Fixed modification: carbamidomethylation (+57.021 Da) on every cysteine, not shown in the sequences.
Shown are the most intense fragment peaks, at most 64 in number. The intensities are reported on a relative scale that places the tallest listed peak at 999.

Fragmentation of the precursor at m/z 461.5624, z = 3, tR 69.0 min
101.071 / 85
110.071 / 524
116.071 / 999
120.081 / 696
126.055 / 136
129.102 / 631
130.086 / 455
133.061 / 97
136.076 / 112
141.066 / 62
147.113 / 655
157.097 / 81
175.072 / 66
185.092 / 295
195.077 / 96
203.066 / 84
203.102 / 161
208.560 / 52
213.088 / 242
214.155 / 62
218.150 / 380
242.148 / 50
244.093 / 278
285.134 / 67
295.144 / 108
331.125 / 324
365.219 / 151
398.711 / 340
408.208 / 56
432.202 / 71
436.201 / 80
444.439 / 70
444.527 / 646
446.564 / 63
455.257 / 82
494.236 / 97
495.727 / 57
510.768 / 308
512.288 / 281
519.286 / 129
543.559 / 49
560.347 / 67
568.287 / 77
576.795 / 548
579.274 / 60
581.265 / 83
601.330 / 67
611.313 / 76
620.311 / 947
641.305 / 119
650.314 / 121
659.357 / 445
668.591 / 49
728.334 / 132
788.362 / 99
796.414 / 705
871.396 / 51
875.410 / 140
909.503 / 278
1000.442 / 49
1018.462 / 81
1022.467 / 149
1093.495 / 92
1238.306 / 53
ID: (ac)-TSDQIHFFFAK
Certainty: very strong
Close rivals: none
Mods: acetylation on the N-terminus
Explained intensity: 77%
Bond coverage: 10 of 10
Taxon: Homo sapiens
Fragment annotation: Q immonium 101.071 | H immonium 110.071 | a1 116.071 | F immonium 120.081 | y1-18 129.102 | y1-17 130.086 | y1 147.113 | internal SD-28 175.072 | internal SD 203.066 | a2 203.102 | b2-18 213.088 | y2 218.150 | internal DQ 244.093 | internal HF 285.134 | internal FF 295.144 | internal SDQ 331.125 | y3 365.219 | y6^2 398.711 | internal HFF 432.202 | b7^2 436.201 | y7^2 455.257 | internal DQIH 494.236 | y8-17^2 510.768 | y4 512.288 | y8^2 519.286 | y9-17^2 568.287 | y9^2 576.795 | internal HFFF 579.274 | y10-18^2 611.313 | y10^2 620.311 | y5 659.357 | y6 796.414 | b7 871.396 | y7 909.503 | b8 1018.462

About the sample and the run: Sample organism: Homo sapiens. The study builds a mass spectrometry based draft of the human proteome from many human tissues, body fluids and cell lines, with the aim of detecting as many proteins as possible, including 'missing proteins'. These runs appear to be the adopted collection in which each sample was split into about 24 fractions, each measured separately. Digestion was done with trypsin. Precursors were fragmented using HCD.